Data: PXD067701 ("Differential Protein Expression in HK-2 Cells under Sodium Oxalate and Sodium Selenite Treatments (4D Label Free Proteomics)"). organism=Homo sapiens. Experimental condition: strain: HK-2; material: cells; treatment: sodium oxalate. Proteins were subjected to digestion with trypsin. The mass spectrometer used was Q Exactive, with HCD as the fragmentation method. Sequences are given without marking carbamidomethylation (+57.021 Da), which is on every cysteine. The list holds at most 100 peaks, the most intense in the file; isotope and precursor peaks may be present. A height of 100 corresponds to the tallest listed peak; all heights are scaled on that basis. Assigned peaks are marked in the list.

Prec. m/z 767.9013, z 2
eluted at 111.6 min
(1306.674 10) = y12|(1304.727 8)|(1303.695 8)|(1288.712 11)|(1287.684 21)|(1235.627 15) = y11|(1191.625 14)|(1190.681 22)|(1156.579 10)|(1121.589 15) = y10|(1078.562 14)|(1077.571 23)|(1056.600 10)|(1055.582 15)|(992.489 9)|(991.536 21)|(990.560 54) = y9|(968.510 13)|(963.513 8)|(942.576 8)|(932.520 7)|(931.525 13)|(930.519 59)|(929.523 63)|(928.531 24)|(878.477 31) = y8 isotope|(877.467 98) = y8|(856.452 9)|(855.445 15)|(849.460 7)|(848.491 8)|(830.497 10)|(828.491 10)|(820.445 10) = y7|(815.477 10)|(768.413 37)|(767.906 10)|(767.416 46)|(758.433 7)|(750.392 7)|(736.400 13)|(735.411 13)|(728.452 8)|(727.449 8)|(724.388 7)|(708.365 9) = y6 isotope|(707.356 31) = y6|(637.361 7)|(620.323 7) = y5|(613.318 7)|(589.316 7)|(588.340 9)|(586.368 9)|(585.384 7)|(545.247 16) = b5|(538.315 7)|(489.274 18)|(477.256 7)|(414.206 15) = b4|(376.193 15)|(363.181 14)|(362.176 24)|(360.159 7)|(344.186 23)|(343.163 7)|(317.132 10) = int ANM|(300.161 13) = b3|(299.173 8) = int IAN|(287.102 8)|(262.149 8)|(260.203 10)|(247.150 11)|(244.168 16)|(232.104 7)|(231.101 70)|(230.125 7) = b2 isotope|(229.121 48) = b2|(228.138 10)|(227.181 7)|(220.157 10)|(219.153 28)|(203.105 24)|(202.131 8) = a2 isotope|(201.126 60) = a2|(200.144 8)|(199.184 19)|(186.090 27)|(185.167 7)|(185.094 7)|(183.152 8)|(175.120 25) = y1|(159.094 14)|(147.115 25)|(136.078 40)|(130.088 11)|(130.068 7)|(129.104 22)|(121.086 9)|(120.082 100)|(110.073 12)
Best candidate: DIANMLGLSNTVMR (confidence 99%)
Precursor mass error: +15.4 ppm
Matched intensity: 27%
Bonds covered: 9 of 13
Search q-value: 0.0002
Source protein: Golgi SNAP receptor complex member 2 (GOSR2, O14653)
Residues: 167-180
Protein's organism: Homo sapiens
Observed mass: 1533.788 Da
Cleavage: one end was not made by the enzyme